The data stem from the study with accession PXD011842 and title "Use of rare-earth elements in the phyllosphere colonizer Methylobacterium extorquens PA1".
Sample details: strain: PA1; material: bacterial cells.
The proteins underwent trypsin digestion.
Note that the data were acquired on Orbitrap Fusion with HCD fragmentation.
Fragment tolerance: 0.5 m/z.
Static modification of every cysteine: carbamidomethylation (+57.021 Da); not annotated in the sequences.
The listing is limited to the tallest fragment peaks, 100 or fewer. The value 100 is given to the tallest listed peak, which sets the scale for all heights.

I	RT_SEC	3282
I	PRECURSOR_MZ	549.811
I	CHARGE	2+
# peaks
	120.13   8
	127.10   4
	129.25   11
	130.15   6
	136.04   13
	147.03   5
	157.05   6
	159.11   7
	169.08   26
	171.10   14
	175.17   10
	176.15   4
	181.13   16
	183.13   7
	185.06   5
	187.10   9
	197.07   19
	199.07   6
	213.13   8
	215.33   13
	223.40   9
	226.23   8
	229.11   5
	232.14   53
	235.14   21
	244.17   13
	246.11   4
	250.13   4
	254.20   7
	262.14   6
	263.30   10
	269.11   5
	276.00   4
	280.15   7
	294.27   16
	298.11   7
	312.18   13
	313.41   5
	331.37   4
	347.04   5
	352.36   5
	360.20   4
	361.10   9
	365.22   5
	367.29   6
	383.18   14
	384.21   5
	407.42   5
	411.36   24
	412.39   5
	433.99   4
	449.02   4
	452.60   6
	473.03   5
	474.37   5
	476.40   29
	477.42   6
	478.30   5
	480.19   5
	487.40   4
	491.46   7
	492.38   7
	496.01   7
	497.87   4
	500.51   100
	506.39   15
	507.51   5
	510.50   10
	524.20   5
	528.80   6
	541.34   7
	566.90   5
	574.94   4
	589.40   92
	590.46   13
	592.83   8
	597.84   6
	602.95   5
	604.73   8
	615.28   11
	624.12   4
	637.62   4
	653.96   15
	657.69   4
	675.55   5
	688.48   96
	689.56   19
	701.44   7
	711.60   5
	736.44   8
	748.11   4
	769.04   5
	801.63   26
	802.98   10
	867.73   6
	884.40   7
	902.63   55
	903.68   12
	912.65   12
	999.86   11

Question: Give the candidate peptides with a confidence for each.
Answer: VPTLVLEDGR (confidence 0.99)

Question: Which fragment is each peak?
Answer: a2 (169.08) | y1 (175.17) | b2 (197.07) | y2 (232.14) | b4 (411.36) | b4 isotope (412.39) | y4 (476.40) | y4 isotope (477.42) | b5-H2O (492.38) | y9^2+ (500.51) | b5 (510.50) | y5 (589.40) | y5 isotope (590.46) | y6 (688.48) | y6 isotope (689.56) | y7 (801.63) | y8 (902.63) | y8 isotope (903.68) | y9 (999.86)

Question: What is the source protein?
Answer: Glutathione S-transferase family protein (KEC54_13020, A0AAX3WLC4), residues 53 to 62 (other genes whose proteins hold it: 2).

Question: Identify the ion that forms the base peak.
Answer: The m/z 500.51 peak is y9^2+, meaning the last 9 residues (PTLVLEDGR), charge 2+.